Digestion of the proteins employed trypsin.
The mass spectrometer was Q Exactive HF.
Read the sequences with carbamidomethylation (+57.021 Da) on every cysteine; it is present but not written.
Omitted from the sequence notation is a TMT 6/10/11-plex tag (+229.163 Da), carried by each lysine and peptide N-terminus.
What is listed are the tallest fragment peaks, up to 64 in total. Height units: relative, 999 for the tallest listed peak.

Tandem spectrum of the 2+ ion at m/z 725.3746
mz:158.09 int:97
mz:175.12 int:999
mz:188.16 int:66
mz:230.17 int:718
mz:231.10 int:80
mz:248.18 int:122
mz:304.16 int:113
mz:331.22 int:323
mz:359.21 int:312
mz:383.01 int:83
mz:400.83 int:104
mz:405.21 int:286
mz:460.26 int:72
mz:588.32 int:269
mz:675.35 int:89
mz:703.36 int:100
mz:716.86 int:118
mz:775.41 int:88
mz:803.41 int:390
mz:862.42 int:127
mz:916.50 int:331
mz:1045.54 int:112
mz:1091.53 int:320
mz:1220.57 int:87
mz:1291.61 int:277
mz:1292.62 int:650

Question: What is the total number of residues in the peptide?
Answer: Residue count: 10.

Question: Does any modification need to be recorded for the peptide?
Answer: No, none.

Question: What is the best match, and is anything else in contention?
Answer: ETQSQLETER (confidence 99%)

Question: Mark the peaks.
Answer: y1-NH3+ at 158.09; y1+ at 175.12; cleaved tag at 230.17; int. ET at 231.10; y2+ at 304.16; a1+ at 331.22; b1+ at 359.21; y3+ at 405.21; b2+ at 460.26; b3+ at 588.32; b4+ at 675.35; precursor-NH3++ at 716.86; a5+ at 775.41; b5+ at 803.41; y7+ at 862.42; b6+ at 916.50; b7+ at 1045.54; y9+ at 1091.53

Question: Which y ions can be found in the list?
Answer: y1, y2, y3, y7 and y9.